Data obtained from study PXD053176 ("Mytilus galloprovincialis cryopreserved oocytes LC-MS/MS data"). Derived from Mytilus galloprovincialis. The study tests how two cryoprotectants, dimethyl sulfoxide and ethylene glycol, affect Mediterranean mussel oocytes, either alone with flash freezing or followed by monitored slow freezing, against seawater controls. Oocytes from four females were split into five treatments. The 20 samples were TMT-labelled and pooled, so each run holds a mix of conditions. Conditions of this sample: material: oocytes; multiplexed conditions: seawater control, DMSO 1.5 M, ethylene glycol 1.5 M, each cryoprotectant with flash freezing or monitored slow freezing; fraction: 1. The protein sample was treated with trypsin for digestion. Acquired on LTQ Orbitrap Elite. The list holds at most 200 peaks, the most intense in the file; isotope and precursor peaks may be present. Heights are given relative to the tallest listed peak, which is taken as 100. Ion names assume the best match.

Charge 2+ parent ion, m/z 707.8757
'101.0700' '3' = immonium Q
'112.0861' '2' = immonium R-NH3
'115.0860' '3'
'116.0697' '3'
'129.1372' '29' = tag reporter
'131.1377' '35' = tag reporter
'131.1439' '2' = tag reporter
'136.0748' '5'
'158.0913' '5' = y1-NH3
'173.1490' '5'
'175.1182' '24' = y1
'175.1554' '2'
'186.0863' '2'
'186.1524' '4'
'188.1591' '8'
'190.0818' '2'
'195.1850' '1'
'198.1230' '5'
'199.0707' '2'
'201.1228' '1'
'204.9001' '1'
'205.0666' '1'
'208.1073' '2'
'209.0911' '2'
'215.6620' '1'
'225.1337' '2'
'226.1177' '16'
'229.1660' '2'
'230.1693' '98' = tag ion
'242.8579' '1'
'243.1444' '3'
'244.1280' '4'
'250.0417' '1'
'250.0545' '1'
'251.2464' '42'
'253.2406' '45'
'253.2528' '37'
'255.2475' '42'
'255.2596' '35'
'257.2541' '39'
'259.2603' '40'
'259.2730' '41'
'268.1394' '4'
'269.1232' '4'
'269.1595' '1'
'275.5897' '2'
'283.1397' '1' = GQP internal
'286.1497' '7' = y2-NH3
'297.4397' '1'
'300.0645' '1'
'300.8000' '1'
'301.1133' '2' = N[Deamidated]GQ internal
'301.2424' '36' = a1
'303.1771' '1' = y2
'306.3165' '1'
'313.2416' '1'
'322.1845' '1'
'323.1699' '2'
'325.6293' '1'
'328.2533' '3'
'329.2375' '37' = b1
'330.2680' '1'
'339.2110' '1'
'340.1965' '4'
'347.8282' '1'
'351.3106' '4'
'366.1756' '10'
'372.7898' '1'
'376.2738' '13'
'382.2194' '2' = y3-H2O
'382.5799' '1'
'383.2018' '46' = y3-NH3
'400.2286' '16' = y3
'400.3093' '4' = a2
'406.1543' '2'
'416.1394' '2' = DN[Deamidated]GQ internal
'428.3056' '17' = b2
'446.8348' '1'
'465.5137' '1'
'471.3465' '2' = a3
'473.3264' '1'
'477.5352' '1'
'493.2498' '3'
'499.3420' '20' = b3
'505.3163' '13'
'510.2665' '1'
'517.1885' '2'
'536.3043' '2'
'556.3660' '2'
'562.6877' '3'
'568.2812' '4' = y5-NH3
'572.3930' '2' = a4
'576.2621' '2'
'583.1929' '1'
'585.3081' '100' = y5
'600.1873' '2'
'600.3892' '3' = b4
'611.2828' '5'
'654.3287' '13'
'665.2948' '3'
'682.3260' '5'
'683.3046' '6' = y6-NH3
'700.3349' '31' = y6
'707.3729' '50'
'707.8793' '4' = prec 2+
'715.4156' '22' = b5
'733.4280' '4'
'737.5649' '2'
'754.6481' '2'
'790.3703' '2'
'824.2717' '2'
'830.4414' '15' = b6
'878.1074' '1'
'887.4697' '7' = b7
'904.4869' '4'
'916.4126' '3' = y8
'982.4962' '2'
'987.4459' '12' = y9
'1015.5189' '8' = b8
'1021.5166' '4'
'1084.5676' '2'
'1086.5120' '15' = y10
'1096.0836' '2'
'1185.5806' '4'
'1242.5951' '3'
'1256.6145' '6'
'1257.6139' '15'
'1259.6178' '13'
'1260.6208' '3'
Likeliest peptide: [TMT6plex]-VVATDN[Deamidated]GQPQR (near certain)
Formula: C56[13C]4H100N17[15N]O21
Precursor error: -3.3 ppm
Bonds covered: 10 of 10
Precursor neutral mass: 1413.737 Da